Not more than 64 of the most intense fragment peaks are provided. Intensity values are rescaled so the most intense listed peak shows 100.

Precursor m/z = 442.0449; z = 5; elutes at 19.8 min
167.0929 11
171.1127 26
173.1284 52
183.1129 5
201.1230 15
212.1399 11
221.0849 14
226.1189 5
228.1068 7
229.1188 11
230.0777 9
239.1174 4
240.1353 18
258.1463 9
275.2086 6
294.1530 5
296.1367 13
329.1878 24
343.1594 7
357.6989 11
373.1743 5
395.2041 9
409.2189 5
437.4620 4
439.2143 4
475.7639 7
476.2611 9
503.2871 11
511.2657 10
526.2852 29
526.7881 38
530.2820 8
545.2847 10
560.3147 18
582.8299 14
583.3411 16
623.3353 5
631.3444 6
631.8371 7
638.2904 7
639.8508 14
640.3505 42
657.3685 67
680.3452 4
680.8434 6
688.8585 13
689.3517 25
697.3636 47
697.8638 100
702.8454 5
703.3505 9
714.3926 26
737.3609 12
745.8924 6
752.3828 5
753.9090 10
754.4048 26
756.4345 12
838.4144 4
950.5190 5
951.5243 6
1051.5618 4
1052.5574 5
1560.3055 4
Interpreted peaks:
240.14  IGS-H2O internal
258.15  IGS internal
275.21  y2+
329.19  y7++
343.16  LDN internal
373.17  GSLD internal
395.20  TH[+57.0215]V internal
409.22  ITH[+57.0215] internal
475.76  y9++
503.29  y5+
511.27  PGGGNK internal
526.29  y10++
526.79  y10++ isotope
560.31  y6+
582.83  y11++
631.34  y18+++
639.85  y12++
640.35  y7-NH3+
657.37  y7+
688.86  y13-NH3++
697.36  y13++
753.91  y14++
756.43  y8+
950.52  y9+
1051.56  y10+
1052.56  y10+ isotope
Possible identities:
1) VQSKIGSLDNITH[+57.0215]VPGGGNKK, probability 90%
Modifications: carbamidomethylation on H13 | Calculated monoisotopic mass: 2205.1866 Da | Error: +0.7 ppm | Backbone bonds with an ion: 12 of 20 | Taxon: Homo sapiens | Observed mass: 2205.188 Da | Residues whose order the peaks leave open: V1-S3, K4-S7, G17-N19

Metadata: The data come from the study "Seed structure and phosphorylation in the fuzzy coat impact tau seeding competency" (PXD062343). Sample origin: Homo sapiens. Sample details: treatment: GSK3 beta + SAPK4 (MAPK13) + CK1 delta kinases. The protease used was trypsin. Peptides were fragmented with HCD and the spectra were recorded on Orbitrap Exploris 480.